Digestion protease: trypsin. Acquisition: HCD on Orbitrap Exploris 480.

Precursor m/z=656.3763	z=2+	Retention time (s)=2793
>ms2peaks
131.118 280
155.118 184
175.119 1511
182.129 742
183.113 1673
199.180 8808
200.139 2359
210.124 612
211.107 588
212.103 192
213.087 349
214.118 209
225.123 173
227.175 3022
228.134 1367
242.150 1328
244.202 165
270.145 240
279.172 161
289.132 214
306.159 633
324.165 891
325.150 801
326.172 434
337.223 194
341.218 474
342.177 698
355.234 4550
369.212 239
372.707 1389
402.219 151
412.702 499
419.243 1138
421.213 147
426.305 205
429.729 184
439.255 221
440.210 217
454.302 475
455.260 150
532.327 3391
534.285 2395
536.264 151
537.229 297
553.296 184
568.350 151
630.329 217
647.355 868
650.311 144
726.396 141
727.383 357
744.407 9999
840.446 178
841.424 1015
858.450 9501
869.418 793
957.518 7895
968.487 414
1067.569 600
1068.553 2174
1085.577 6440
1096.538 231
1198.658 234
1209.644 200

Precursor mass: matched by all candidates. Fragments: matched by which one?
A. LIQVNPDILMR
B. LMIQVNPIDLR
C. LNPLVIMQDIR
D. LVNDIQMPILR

(A)
The counts of b and y ions that match are 16 for A, 2 for B, 3 for C and 2 for D.

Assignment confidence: confident
Fragment assignments:
y1+	175.12
a2+	199.18
internal-QV-CO	200.14
internal-NP	212.10
internal-PD	213.09
internal-VN	214.12
b2+	227.18
internal-QV	228.13
internal-IQ	242.15
y2-NH3+	289.13
y2+	306.16
internal-PDI	326.17
b3-H2O+	337.22
internal-IQV	341.22
internal-QVN	342.18
b3+	355.23
y6++	372.71
y3-NH3+	402.22
y3+	419.24
y7-NH3++	421.21
a4+	426.31
y7++	429.73
internal-PDIL	439.26
b4+	454.30
internal-IQVN	455.26
y4+	532.33
y9-H2O++	534.29
b5+	568.35
y5-NH3+	630.33
y5+	647.36
y6-H2O+	726.40
y6-NH3+	727.38
y6+	744.41
y7-H2O+	840.45
y7-NH3+	841.42
y7+	858.45
y8+	957.52
y9-H2O+	1067.57
y9-NH3+	1068.55
y9+	1085.58
y10+	1198.66